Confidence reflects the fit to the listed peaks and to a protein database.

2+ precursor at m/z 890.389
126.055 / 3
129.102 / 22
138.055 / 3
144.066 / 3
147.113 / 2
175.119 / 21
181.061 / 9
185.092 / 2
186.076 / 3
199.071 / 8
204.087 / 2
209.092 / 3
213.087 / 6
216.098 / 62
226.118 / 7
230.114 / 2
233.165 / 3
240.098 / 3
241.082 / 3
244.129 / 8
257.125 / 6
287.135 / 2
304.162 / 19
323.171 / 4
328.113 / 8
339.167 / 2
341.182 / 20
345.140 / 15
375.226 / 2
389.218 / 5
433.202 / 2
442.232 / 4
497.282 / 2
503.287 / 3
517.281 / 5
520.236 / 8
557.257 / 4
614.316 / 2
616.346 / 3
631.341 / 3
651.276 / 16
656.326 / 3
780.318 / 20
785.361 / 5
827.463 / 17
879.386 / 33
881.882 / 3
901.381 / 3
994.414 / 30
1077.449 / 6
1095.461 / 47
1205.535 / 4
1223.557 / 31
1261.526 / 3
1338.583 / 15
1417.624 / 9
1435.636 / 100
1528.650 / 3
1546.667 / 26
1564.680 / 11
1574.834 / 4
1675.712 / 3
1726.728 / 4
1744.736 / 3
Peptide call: SQEPDKTDVEMSEER
Conf.: 99%
Mods: none
Bonds covered: 13 of 14
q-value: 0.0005
Order taken from the database: S1-Q2
Fragment matches:
m/z 175.119: y1
m/z 185.092: int PD-CO
m/z 199.071: b2-NH3
m/z 213.087: int PD
m/z 216.098: b2
m/z 244.129: int DK
m/z 287.135: y2-NH3
m/z 304.162: y2
m/z 328.113: b3-NH3
m/z 341.182: int PDK
m/z 345.140: b3
m/z 433.202: y3
m/z 442.232: int PDKT
m/z 520.236: y4
m/z 557.257: int PDKTD
m/z 651.276: y5
m/z 656.326: int PDKTDV
m/z 780.318: y6
m/z 879.386: y7
m/z 881.882: parent-NH3++
m/z 901.381: b8
m/z 994.414: y8
m/z 1077.449: y9-H2O
m/z 1095.461: y9
m/z 1223.557: y10
m/z 1338.583: y11
m/z 1417.624: y12-H2O
m/z 1435.636: y12
m/z 1546.667: y13-H2O
m/z 1564.680: y13
m/z 1675.712: y14-NH3

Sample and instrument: Organisms in this study: Spodoptera frugiperda and Trichoplusia ni. The digest was prepared with trypsin. Fragments with a clear isotope pattern were recalculated as singly charged ions.